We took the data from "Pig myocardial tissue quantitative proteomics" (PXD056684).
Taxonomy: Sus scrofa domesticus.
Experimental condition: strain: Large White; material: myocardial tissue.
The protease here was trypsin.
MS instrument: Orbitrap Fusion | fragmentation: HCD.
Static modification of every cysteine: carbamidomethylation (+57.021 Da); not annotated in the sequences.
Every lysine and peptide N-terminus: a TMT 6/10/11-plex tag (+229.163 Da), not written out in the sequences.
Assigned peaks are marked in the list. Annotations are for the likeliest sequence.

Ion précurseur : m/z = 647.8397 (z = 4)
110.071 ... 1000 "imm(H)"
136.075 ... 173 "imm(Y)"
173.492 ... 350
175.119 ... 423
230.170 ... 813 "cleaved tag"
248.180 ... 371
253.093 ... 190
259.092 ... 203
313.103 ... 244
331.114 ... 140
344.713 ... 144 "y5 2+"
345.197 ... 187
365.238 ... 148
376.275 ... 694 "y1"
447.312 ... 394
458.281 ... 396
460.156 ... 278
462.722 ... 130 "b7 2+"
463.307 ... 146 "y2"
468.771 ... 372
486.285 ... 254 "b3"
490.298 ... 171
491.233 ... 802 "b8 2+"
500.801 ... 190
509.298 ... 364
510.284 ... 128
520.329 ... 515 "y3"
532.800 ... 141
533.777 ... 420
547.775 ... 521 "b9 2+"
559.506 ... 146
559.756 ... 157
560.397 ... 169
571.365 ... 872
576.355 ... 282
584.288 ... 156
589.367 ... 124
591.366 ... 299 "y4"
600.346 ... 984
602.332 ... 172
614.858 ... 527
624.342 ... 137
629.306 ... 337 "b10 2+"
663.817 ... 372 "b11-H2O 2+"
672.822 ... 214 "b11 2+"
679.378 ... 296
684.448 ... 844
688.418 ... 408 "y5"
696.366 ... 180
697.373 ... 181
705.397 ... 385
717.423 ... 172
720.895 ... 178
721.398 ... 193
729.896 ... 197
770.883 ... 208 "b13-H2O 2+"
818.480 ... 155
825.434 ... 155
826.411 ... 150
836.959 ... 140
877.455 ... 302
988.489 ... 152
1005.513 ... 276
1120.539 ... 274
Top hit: NAAHEDGGIYSLTVENPAGSK [99%]
Molecular formula: C106[13C]8H180N28[15N]2O38 | Precursor mass error: +0.5 ppm | Share of listed intensity explained: 35% | Bond coverage: 11 of 20 | Precursor neutral mass: 2587.330 Da | Order not fixed by the main ion series: N1-A3, H4-G7, L12-N16